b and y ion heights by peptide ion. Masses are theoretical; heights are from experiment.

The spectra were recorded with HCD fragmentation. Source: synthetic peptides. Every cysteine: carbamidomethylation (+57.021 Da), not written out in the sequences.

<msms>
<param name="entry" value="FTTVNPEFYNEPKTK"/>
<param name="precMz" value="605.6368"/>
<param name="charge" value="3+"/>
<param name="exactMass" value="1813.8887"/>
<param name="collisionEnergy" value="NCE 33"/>
<x>147.113 237.158 248.160 249.123 350.171 473.308 563.282 578.288 602.351 626.814 683.836 716.394 733.370 783.894 789.378 834.417 879.457 1026.526 1155.568 1252.621 1366.664</x>
<abundance>0.160 0.030 0.200 0.310 0.030 1.000 0.110 0.040 0.140 0.900 0.400 0.410 0.030 0.040 0.040 0.040 0.530 0.790 0.180 0.690 0.110</abundance>
<label>"y1" "y4++" "y2" "b2" "b3" "y4" "b5" "y9++" "y5" "y10++" "y11++" "y6" "y12++" "y13++" "b7" "y14++" "y7" "y8" "y9" "y10" "y11"</label>
</msms>

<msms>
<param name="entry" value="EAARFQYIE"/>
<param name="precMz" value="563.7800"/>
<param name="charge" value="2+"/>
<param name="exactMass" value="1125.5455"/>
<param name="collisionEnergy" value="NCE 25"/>
<x>148.060 201.087 261.145 352.180 424.208 428.225 433.711 490.253 552.266 575.294 703.352 855.436 866.416 926.473 979.500</x>
<abundance>0.490 0.020 0.380 0.060 0.050 0.030 0.310 0.080 0.010 0.030 0.290 0.020 1.000 0.060 0.360</abundance>
<label>"y1" "b2" "y2" "b6++" "y3" "b4" "b7++" "b8++" "y4" "b5" "b6" "y6" "b7" "y7" "b8"</label>
</msms>

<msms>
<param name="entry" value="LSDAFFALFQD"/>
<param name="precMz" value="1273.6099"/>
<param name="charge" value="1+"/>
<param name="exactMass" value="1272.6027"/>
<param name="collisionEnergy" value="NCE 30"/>
<x>134.045 201.123 262.103 316.150 387.187 409.172 534.256 593.293 681.324 752.361 865.445</x>
<abundance>0.040 0.150 0.530 0.340 0.530 0.360 0.700 0.160 0.380 1.000 0.270</abundance>
<label>"y1" "b2" "y2" "b3" "b4" "y3" "b5" "y5" "b6" "b7" "b8"</label>
</msms>

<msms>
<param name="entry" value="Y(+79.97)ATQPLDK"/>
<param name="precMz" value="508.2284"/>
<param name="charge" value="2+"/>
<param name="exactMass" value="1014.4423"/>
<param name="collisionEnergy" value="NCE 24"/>
<x>147.113 262.140 315.074 351.195 375.224 416.122 472.277 544.180 600.335 701.383 754.317 772.420 869.344</x>
<abundance>0.070 0.120 0.290 0.040 0.030 0.190 1.000 0.070 0.130 0.450 0.010 0.090 0.020</abundance>
<label>"y1" "y2" "b2" "y6++" "y3" "b3" "y4" "b4" "y5" "y6" "b6" "y7" "b7"</label>
</msms>

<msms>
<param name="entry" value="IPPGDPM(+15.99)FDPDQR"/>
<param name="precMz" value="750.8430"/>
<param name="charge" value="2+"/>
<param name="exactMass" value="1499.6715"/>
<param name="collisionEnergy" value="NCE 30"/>
<x>175.119 211.144 303.178 480.245 511.224 515.257 630.284 645.775 694.301 777.353 986.429 1021.441 1193.489 1198.509 1290.542</x>
<abundance>0.020 0.180 0.390 0.070 0.050 0.420 0.010 0.150 1.000 0.020 0.030 0.350 0.020 0.020 0.310</abundance>
<label>"y1" "b2" "y2" "b5" "y8++" "y4" "y5" "y11++" "y12++" "y6" "b9" "y8" "y10" "b11" "y11"</label>
</msms>

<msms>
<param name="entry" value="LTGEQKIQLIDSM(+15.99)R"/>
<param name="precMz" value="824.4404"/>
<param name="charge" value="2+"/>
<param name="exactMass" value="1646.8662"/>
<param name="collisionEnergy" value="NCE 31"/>
<x>175.119 215.139 401.203 409.186 524.213 529.262 560.313 624.342 637.297 657.357 717.375 750.381 767.898 770.441 878.440 898.499 991.524 1011.583 1119.619 1124.667 1239.694 1247.678 1433.742</x>
<abundance>0.133 0.133 0.200 0.800 0.533 0.333 0.067 0.267 0.333 0.400 0.533 0.667 0.400 0.733 1.000 0.267 0.867 0.267 0.333 0.200 0.333 0.133 0.067</abundance>
<label>"y1" "b2" "b4" "y3" "y4" "b5" "y9++" "y10++" "y5" "b6" "y12++" "y6" "y13++" "b7" "y7" "b8" "y8" "b9" "y9" "b10" "b11" "y10" "y12"</label>
</msms>

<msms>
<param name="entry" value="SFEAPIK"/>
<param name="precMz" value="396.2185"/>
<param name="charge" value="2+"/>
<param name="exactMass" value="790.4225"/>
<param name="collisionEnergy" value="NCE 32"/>
<x>147.113 235.108 260.197 352.703 357.250 364.150 428.287 557.329 704.398</x>
<abundance>0.340 0.220 0.120 0.040 1.000 0.040 0.460 0.670 0.110</abundance>
<label>"y1" "b2" "y2" "y6++" "y3" "b3" "y4" "y5" "y6"</label>
</msms>

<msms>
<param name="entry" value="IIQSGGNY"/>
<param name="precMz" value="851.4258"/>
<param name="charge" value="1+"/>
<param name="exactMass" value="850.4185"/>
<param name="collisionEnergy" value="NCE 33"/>
<x>182.081 227.175 296.124 353.146 355.234 442.266 497.199 556.309 625.258 670.352 738.342</x>
<abundance>0.090 0.980 0.330 0.090 1.000 0.200 0.310 0.050 0.260 0.070 0.030</abundance>
<label>"y1" "b2" "y2" "y3" "b3" "b4" "y5" "b6" "y6" "b7" "y7"</label>
</msms>

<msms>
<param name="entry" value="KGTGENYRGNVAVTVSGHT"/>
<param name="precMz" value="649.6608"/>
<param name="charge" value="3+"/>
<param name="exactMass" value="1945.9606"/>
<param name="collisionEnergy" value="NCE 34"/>
<x>120.066 186.124 237.121 257.124 287.171 314.146 344.193 401.178 453.725 473.235 482.236 500.246 539.257 587.278 588.791 599.320 601.294 624.310 673.844 700.362 724.368 737.873 750.342 771.400 773.902 802.395 817.418 830.906 845.929 870.468 881.429 906.443 909.940 1077.507 1176.576 1247.613 1346.681</x>
<abundance>0.071 0.400 0.057 0.957 0.071 0.314 0.029 0.643 0.029 0.086 0.257 0.286 0.229 0.043 0.371 0.057 0.486 1.000 0.814 0.200 0.757 0.086 0.043 0.171 0.214 0.057 0.129 0.200 0.343 0.043 0.186 0.057 0.486 0.043 0.029 0.086 0.071</abundance>
<label>"y1" "b2" "b5++" "y2" "b3" "y3" "b4" "y4" "b8++" "b5" "b9++" "y5" "b10++" "b6" "b11++" "y12++" "y6" "b12++" "b13++" "y7" "b14++" "y14++" "b7" "y8" "b15++" "y15++" "b16++" "y16++" "b17++" "y9" "y17++" "b8" "y18++" "b10" "b11" "b12" "b13"</label>
</msms>

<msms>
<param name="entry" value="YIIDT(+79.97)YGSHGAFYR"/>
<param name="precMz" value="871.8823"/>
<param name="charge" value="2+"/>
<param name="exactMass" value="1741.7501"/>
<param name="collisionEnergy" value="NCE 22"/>
<x>175.119 277.155 485.251 505.266 613.309 677.267 733.809 750.368 837.400 894.422 1057.485 1238.499 1258.514 1353.526 1466.610</x>
<abundance>0.170 0.400 0.170 0.180 0.280 0.370 1.000 0.230 0.180 0.620 0.350 0.130 0.160 0.130 0.150</abundance>
<label>"y1" "b2" "y3" "b4" "y5" "y11++" "y12++" "y6" "y7" "y8" "y9" "y10" "b11" "y11" "y12"</label>
</msms>